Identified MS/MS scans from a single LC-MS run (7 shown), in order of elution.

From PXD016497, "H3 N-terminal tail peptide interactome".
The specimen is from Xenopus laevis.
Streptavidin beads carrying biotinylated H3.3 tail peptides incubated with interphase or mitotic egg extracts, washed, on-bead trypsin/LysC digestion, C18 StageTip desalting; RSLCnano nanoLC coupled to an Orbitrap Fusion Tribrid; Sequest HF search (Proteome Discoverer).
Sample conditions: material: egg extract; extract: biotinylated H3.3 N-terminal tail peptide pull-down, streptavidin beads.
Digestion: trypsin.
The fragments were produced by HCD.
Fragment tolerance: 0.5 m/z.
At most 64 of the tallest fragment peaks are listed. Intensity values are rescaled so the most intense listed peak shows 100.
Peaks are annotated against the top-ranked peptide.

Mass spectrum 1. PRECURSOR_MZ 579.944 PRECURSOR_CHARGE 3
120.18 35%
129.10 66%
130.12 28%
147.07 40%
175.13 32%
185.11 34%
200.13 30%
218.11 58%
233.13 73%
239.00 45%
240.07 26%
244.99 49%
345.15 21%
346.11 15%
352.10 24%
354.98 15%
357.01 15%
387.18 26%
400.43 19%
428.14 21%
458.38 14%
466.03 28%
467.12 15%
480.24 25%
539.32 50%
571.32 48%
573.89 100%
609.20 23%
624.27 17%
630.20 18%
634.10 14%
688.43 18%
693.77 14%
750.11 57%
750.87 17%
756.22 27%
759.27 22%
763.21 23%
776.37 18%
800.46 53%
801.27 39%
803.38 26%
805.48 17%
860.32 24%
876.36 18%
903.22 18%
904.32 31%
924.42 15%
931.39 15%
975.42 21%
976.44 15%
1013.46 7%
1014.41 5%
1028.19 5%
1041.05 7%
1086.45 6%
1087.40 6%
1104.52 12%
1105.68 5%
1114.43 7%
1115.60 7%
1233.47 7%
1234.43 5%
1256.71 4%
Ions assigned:
147.07	y(1) +K
218.11	y(2) +A
688.43	y(6)
803.38	y(7) +D
904.32	y(8) +T
975.42	y(9) +A
1104.52	y(10) +E
1233.47	y(11) +E
634.10	b(5)
763.21	b(6) +E
129.10	y(1)-H2O
200.13	y(2)-H2O
1086.45	y(10)-H2O
233.13	a(2)
120.18	Imm-F
976.44	y(9)+i
1105.68	y(10)+i
1234.43	y(11)+i
Plausible peptides:
- FLDEEEATDNDLKAK (0.99)
Chemical formula: C74H116N18O30; Matched intensity: 30%; Bonds covered: 8 of 14; Residues whose order the peaks leave open: F1-E4, N10-K13

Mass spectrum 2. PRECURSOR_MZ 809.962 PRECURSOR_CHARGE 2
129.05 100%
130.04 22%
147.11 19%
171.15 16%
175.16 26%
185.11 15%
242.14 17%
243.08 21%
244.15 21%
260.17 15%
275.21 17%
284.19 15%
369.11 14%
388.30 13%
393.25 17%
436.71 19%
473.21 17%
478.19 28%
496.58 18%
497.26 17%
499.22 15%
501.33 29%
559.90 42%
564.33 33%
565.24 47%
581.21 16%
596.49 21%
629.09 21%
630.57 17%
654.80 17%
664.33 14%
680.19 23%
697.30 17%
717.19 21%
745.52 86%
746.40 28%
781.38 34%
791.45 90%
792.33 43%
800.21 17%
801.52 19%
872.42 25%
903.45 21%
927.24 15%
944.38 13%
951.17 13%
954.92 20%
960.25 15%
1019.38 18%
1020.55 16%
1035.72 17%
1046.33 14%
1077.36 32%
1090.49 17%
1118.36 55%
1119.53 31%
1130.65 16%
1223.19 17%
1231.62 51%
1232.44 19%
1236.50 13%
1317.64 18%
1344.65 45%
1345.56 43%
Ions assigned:
147.11	y(1) +K
275.21	y(2) +K
388.30	y(3) +L
501.33	y(4) +L
629.09	b(5)
872.42	b(7) +NE
1019.38	b(8) +F
1118.36	b(9) +V
559.90	b(9)²⁺
1231.62	b(10) +L
1344.65	b(11) +L
369.11	b(3)-H2O
129.05	a(1) or y(1)-H2O
1232.44	b(10)+i
1345.56	b(11)+i
Plausible peptides:
- RTELENEFVLLKK (0.99)
Chemical formula: C73H123N19O22; Matched intensity: 31%; Bonds covered: 7 of 12; Residues whose order the peaks leave open: R1-E5, N6-E7

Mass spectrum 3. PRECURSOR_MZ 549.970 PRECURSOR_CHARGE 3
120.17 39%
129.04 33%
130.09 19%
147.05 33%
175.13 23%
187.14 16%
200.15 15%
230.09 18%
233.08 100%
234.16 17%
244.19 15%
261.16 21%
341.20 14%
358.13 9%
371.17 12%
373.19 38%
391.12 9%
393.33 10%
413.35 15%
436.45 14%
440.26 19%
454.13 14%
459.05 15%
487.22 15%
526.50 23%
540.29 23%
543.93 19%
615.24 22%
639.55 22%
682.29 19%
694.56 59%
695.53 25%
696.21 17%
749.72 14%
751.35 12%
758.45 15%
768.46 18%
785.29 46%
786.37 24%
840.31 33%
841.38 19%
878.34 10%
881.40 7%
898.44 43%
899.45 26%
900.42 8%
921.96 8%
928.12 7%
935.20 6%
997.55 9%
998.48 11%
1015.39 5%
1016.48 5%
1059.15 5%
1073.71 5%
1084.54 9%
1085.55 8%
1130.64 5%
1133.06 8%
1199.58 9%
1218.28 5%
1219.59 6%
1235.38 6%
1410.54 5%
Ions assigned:
147.05	y(1) +K
373.19	y(3) +PE
187.14	y(3)²⁺
487.22	y(4) +N
244.19	y(4)²⁺
615.24	y(5) +K
785.29	y(7) +GL
393.33	y(7)²⁺
898.44	y(8) +I
997.55	y(9) +V
1084.54	y(10) +S
1199.58	y(11) +D
694.56	y(13)²⁺ +TS
261.16	b(2) +LF
751.35	b(14)²⁺
129.04	y(1)-H2O
881.40	y(8)-NH3
1015.39	b(10)-H2O
233.08	a(2)
543.93	parent-H2O³⁺
120.17	Imm-F
786.37	y(7)+i
899.45	y(8)+i
1085.55	y(10)+i
Plausible peptides:
- LFTSDSVIGLKNPEK (0.99)
Chemical formula: C74H122N18O24; Matched intensity: 53%; Bonds covered: 10 of 14; Residues whose order the peaks leave open: L1-F2, T3-S4, G9-L10, P13-E14

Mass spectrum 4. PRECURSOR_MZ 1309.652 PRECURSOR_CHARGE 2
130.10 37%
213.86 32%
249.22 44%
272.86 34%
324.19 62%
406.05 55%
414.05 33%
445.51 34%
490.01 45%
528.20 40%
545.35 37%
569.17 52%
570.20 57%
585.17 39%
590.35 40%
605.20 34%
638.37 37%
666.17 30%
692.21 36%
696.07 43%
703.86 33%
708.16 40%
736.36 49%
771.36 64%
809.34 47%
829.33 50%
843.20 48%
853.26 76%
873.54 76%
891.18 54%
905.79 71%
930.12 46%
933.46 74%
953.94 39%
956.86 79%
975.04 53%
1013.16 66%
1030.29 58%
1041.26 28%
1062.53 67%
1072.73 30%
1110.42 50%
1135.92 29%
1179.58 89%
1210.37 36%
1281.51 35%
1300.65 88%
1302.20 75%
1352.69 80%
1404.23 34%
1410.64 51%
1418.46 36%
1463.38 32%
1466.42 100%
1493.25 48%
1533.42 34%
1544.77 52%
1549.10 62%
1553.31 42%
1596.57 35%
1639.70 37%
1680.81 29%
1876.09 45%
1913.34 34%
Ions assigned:
406.05	y(4)
666.17	y(6) +FL
1281.51	y(11)
1410.64	y(12) +E
905.79	y(16)²⁺
249.22	b(2) +TF
708.16	b(6)
809.34	b(7) +T
1300.65	parent-H2O²⁺
Plausible peptides:
- TFTTQETITNAETAKEWFLTSAK (0.90)
Chemical formula: C117H180N28O40; Matched intensity: 15%; Bonds covered: 7 of 22; Protein match: Glucose-6-phosphate isomerase (gpi.L, A0A1L8GL32); Residues whose order the peaks leave open: T1-F2, T3-E6, I8-A11, T13-W17, F18-L19, T20-K23

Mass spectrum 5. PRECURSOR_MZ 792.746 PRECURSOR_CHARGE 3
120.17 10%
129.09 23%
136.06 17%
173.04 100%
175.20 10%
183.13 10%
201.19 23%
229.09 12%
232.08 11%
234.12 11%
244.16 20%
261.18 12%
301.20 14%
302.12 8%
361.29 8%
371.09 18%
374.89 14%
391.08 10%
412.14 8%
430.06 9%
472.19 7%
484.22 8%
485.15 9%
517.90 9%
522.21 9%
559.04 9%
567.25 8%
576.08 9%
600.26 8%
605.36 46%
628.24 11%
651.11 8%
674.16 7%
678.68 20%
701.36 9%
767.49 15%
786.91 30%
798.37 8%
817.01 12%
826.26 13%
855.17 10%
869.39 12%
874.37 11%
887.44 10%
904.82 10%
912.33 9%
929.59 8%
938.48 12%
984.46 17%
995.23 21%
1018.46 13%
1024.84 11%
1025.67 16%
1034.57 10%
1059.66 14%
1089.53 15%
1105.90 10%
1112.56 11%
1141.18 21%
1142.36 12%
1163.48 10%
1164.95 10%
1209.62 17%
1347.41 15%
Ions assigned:
887.44	y(7)
1034.57	y(8) +F
517.90	y(8)²⁺
1163.48	y(9) +E
674.16	y(11)²⁺ +AL
767.49	y(13)²⁺ +SV
817.01	y(14)²⁺ +V
874.37	y(15)²⁺ +N
938.48	y(16)²⁺ +E
995.23	y(17)²⁺ +L
129.09	y(1)-H2O
869.39	y(7)-H2O
371.09	b(3)-NH3
484.22	b(4)-NH3
912.33	b(8)-H2O
232.08	a(2)
786.91	parent-H2O³⁺
120.17	Imm-F
Plausible peptides:
- QMQLENVSVALEFLDRENIK (0.90)
Chemical formula: C103H170N28O34S; Matched intensity: 26%; Bonds covered: 9 of 19; Residues whose order the peaks leave open: Q1-Q3, S8-V9, A10-L11, L14-K20

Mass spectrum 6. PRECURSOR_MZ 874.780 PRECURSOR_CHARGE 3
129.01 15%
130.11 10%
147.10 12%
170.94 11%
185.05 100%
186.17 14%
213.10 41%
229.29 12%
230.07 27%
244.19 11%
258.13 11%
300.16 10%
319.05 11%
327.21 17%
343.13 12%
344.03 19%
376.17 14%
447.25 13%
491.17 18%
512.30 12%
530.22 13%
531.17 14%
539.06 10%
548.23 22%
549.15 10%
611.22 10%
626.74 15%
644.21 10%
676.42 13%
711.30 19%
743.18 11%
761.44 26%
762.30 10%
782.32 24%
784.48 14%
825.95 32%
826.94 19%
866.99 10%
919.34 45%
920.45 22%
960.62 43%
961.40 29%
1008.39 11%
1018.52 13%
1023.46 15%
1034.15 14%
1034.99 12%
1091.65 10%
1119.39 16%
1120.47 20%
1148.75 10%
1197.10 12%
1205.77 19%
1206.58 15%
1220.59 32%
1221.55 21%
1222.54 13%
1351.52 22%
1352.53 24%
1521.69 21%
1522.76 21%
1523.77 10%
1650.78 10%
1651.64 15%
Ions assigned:
147.10	y(1) +K
376.17	y(3) +TQ
447.25	y(4) +A
548.23	y(5) +T
711.30	y(6) +Y
782.32	y(7) +A
919.34	y(8) +H
1018.52	y(9) +V
1119.39	y(10) +T
1220.59	y(11) +T
1351.52	y(12) +M
676.42	y(12)²⁺
1521.69	y(14) +GL
761.44	y(14)²⁺
1650.78	y(15) +E
825.95	y(15)²⁺
960.62	y(18)²⁺ +GIV
1034.15	y(19)²⁺ +F
1148.75	y(21)²⁺ +DN
1205.77	y(22)²⁺ +N
213.10	b(2) +VI
327.21	b(3) +N
129.01	y(1)-H2O
258.13	y(2)-NH3
530.22	y(5)-H2O
531.17	y(5)-NH3
185.05	a(2)
743.18	b(7)-NH3 or b(14)-H2O²⁺
549.15	y(5)+i
920.45	y(8)+i
1221.55	y(11)+i
1352.53	y(12)+i
1522.76	y(14)+i
Plausible peptides:
- VINDNFGIVEGLMTTVHAYTATQK (0.99)
Chemical formula: C116H184N30O37S; Matched intensity: 63%; Bonds covered: 17 of 23; Protein match: Glyceraldehyde-3-phosphate dehydrogenase (gapdh.L, Q8AY70); Residues whose order the peaks leave open: V1-I2, D4-N5, G7-V9, G11-L12, T22-Q23

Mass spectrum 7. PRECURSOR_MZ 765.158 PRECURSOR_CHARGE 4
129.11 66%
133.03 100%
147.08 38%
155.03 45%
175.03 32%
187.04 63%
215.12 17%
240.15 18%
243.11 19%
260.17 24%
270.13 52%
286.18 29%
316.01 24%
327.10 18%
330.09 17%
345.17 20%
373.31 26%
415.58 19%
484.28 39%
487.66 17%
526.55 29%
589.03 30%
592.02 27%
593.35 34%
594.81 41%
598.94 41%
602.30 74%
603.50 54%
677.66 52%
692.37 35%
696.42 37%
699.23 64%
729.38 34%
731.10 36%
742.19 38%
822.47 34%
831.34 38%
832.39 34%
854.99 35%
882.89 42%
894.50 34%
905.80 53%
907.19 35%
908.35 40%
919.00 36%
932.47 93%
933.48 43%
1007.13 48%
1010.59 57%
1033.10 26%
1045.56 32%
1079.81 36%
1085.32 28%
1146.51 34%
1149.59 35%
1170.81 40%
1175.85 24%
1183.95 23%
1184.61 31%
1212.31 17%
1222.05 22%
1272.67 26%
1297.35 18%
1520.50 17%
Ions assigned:
147.08	y(1) +K
260.17	y(2) +L
373.31	y(3) +I
602.30	y(6) +GAT
831.34	y(8) +ND
932.47	y(9) +T
1045.56	y(10) +I
1146.51	y(11) +T
175.03	b(2) +SS
345.17	b(4) +LG
1085.32	b(11)
907.19	b(18)²⁺
1007.13	b(20)²⁺ +VT
129.11	y(1)-H2O
243.11	y(2)-NH3
270.13	b(3)-H2O
327.10	b(4)-H2O
1222.05	y(23)-NH3²⁺ or y(23)-H2O²⁺
933.48	y(9)+i
Plausible peptides:
- SSLGPVGLDKMLVDDIGDVTITNDGATILK (0.90)
Chemical formula: C132H225N33O47S; Matched intensity: 32%; Bonds covered: 12 of 29; Residues whose order the peaks leave open: L3-G4, P5-M11, L12-D18, N23-D24, G25-T27